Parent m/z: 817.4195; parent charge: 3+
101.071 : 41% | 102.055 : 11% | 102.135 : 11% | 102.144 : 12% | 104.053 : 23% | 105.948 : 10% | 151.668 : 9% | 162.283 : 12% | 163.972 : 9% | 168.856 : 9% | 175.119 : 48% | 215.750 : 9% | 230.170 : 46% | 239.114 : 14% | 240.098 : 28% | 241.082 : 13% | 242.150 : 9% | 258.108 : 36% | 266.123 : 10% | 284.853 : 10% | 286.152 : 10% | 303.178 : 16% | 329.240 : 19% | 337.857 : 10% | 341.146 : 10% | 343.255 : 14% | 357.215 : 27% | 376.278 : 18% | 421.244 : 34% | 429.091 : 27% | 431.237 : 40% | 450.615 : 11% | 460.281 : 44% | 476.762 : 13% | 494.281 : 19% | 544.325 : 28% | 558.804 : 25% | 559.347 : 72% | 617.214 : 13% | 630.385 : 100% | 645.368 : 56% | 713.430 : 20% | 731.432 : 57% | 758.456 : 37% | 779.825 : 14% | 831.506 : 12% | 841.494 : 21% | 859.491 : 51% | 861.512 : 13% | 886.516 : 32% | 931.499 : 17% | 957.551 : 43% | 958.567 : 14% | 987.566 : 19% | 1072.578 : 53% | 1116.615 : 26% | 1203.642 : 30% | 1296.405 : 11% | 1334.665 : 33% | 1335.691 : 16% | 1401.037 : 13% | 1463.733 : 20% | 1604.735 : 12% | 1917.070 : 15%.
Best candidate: (+229.16)-VMVATQQEMMDAQLTLQQR
Estimated confidence: 99%
Precursor error: +1.5 ppm
Intensity explained: 64%
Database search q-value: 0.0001
Species: Rattus norvegicus
Neutral mass: 2449.237 Da
Order not shown by the fragments: none
Fragment ions:
101.071 : 41% immonium Q | 102.055 : 11% immonium E | 102.135 : 11% n/a | 102.144 : 12% n/a | 104.053 : 23% immonium M | 105.948 : 10% n/a | 151.668 : 9% n/a | 162.283 : 12% n/a | 163.972 : 9% n/a | 168.856 : 9% n/a | 175.119 : 48% y1 | 215.750 : 9% n/a | 230.170 : 46% intact tag | 239.114 : 14% n/a | 240.098 : 28% internal-QE-H2O | 241.082 : 13% n/a | 242.150 : 9% internal-QL | 258.108 : 36% internal-QE | 266.123 : 10% n/a | 284.853 : 10% n/a | 286.152 : 10% y2-NH3 | 303.178 : 16% y2 | 329.240 : 19% b1 | 337.857 : 10% n/a | 341.146 : 10% n/a | 343.255 : 14% n/a | 357.215 : 27% n/a | 376.278 : 18% n/a | 421.244 : 34% n/a | 429.091 : 27% n/a | 431.237 : 40% y3 | 450.615 : 11% n/a | 460.281 : 44% b2 | 476.762 : 13% n/a | 494.281 : 19% n/a | 544.325 : 28% y4 | 558.804 : 25% n/a | 559.347 : 72% b3 | 617.214 : 13% n/a | 630.385 : 100% b4 | 645.368 : 56% y5 | 713.430 : 20% b5-H2O | 731.432 : 57% b5 | 758.456 : 37% y6 | 779.825 : 14% n/a | 831.506 : 12% n/a | 841.494 : 21% b6-H2O | 859.491 : 51% b6 | 861.512 : 13% n/a | 886.516 : 32% y7 | 931.499 : 17% n/a | 957.551 : 43% y8 | 958.567 : 14% n/a | 987.566 : 19% b7 | 1072.578 : 53% y9 | 1116.615 : 26% n/a | 1203.642 : 30% n/a | 1296.405 : 11% n/a | 1334.665 : 33% y11 | 1335.691 : 16% n/a | 1401.037 : 13% n/a | 1463.733 : 20% n/a | 1604.735 : 12% n/a | 1917.070 : 15% n/a.

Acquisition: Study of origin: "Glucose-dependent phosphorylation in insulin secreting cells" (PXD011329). The sample comes from Rattus norvegicus. Sample conditions: strain: INS-1E; material: cell lysate; medium: Krebs-Ringer bicarbonate HEPES buffer; multiplexed conditions: high glucose 16.7 mM and low glucose 2.5 mM at 5, 30 and 60 min. Proteolysis: trypsin. Acquired on LTQ Orbitrap Elite.